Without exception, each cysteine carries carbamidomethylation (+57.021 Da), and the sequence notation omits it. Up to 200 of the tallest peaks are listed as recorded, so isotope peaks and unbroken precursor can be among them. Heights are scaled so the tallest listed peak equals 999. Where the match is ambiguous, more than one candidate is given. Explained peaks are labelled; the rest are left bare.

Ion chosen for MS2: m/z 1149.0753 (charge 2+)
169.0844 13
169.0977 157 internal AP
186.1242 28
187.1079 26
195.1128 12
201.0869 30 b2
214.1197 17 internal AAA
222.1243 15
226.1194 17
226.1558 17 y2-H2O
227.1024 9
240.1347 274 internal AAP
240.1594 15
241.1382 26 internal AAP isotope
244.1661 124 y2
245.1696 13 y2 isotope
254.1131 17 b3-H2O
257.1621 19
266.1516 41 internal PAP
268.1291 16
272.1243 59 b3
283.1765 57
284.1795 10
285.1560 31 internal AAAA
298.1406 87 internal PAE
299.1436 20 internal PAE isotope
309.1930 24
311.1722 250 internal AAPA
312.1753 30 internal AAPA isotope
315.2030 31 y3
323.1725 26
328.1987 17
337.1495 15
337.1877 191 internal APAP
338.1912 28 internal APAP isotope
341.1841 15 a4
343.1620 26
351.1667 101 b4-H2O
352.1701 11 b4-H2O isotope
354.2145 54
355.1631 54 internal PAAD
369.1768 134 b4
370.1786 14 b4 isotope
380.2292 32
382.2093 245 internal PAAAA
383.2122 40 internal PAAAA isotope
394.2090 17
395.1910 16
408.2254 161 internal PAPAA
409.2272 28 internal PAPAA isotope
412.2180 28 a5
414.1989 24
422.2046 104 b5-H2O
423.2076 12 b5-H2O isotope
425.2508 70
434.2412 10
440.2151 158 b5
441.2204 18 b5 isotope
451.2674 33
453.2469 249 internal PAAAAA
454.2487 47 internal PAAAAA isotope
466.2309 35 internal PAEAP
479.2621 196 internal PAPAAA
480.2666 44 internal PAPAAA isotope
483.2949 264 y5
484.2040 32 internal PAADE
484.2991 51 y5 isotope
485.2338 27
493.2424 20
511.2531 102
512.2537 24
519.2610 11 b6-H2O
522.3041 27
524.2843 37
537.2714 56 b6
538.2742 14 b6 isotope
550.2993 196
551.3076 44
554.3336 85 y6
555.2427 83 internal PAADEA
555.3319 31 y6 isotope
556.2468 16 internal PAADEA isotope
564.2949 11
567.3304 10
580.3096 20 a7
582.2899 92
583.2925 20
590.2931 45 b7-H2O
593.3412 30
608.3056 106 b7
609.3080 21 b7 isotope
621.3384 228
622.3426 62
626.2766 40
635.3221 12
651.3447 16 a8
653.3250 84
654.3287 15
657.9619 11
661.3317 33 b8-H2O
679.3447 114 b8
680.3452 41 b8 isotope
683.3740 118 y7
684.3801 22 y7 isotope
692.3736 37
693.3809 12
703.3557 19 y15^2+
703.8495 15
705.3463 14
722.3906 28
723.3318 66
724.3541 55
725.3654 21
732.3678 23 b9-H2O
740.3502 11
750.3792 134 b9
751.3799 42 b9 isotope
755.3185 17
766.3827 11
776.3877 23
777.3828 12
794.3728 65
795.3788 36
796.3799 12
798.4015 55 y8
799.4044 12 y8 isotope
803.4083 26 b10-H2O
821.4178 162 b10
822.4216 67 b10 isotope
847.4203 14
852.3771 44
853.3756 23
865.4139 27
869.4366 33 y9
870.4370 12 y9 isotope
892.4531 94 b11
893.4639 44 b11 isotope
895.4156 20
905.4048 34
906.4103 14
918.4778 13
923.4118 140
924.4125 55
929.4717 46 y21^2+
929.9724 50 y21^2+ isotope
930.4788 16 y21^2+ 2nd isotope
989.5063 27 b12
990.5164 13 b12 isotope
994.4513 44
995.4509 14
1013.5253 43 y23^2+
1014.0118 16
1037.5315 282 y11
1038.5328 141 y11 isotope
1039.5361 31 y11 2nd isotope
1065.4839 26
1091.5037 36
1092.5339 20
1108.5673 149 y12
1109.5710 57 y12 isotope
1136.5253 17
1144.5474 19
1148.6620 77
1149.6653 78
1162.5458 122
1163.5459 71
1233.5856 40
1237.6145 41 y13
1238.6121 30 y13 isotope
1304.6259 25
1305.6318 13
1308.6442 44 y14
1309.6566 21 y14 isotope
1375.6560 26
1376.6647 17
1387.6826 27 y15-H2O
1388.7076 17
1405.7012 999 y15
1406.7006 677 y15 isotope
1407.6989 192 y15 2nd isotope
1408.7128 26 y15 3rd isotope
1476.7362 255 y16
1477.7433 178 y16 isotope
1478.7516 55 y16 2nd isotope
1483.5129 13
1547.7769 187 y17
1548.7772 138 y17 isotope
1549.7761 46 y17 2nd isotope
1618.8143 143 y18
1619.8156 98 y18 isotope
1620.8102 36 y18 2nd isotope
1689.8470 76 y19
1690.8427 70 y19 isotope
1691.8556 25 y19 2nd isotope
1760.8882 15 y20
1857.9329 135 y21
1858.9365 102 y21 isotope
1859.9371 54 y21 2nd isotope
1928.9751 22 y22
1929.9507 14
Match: EAAPAPAAAAAPAEAPAADEAPAAPK, 99%
Chemical formula: C100H157N27O35 | Calculated monoisotopic mass: 2296.1335 Da | Precursor error: +1.1 ppm | Share of listed intensity explained: 75% | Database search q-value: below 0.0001 | Organism: Gibberella zeae

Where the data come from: Organism(s): Fusarium graminearum. Conditions of this sample: extract: stress granule-enriched fraction. Protein cleavage by trypsin. MS/MS acquired on Q Exactive.